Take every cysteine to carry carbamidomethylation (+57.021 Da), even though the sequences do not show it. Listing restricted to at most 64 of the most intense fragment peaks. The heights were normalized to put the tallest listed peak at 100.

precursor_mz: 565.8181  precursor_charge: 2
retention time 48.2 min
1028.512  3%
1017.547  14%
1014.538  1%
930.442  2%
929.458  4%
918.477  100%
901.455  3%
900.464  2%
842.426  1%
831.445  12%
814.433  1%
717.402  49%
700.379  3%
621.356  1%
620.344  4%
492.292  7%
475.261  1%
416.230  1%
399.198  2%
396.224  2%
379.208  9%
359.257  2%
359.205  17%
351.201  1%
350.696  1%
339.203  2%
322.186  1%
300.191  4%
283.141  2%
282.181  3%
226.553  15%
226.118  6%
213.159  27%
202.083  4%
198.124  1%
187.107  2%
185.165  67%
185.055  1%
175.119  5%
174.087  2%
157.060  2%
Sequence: IVSNPQLGFR - almost certain, 99%
Formula: C51H83N15O14
Mass error: -2.4 ppm
Cleavages seen: 9 of 9
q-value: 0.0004
Protein's organism: Fervidobacterium pennivorans
Residues the ladder does not order: none
Annotation: {"174.09": "SN-CO internal", "175.12": "y1", "185.17": "a2", "187.11": "VS internal", "198.12": "PQ-CO internal", "202.08": "SN internal", "213.16": "b2", "226.12": "PQ internal", "282.18": "b3-H2O", "300.19": "b3", "322.19": "y2", "339.20": "PQL internal", "350.70": "y6-NH3²⁺", "359.21": "y6²⁺", "379.21": "y3", "396.22": "b4-H2O", "416.23": "y7²⁺", "475.26": "y4-NH3", "492.29": "y4", "620.34": "y5", "700.38": "y6-NH3", "717.40": "y6", "831.45": "y7", "900.46": "y8-H2O", "901.46": "y8-NH3", "918.48": "y8", "1017.55": "y9"}

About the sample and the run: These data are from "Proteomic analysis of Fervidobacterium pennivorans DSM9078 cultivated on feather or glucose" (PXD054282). Organism(s): Fervidobacterium pennivorans DSM 9078. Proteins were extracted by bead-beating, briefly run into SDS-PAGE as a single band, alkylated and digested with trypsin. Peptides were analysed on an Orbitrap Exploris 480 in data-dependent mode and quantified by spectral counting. Conditions of this sample: strain: DSM 9078; genome: CP003260. Proteolysis was carried out with trypsin. Which instrument? Orbitrap Exploris 480.